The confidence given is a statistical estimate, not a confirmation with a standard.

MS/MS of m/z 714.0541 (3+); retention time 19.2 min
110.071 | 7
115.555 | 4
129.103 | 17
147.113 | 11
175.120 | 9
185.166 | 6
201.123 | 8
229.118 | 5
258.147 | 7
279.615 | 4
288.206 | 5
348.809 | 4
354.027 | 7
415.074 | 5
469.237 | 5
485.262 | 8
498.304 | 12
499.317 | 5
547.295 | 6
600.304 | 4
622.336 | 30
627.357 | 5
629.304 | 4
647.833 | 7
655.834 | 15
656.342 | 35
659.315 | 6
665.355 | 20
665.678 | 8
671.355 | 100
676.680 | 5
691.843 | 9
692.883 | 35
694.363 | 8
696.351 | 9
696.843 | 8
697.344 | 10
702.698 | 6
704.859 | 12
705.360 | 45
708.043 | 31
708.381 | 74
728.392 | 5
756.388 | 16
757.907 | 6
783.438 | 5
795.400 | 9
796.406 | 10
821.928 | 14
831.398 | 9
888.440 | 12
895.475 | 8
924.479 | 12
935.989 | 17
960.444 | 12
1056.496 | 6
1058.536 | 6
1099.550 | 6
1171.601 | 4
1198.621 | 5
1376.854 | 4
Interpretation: IRLDEEGRLVVERPSDEK
Probability: 0.90
Modified residues: none
Formula: C90H154N28O32
Calculated monoisotopic mass: 2139.1284 Da
Mass error: +5.6 ppm
Protein: Large ribosomal subunit protein uL6 (rplF, A0A1M6G997)
Protein positions: 43-60
Observed mass: 2139.140 Da
Order not fixed by the main ion series: I1-R2, L3-D4, G7-R8, V10-R13, P14-E17
Peak labels: {"129.103": "y1-H2O", "147.113": "y1", "258.147": "y2-H2O", "485.262": "b8²⁺", "498.304": "b4", "627.357": "b5", "692.883": "y12²⁺", "708.043": "precursor-H2O³⁺", "708.381": "precursor-NH3³⁺", "728.392": "a6", "756.388": "b6", "783.438": "b13²⁺", "795.400": "b7-H2O", "821.928": "y14²⁺", "924.479": "b16-NH3²⁺", "935.989": "y16²⁺", "1058.536": "y9"}

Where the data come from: The sample analysed here came from Desulfofundulus sp. TPOSR. Proteins were proteolysed with trypsin. MS/MS on Orbitrap Exploris 480, fragmentation by HCD.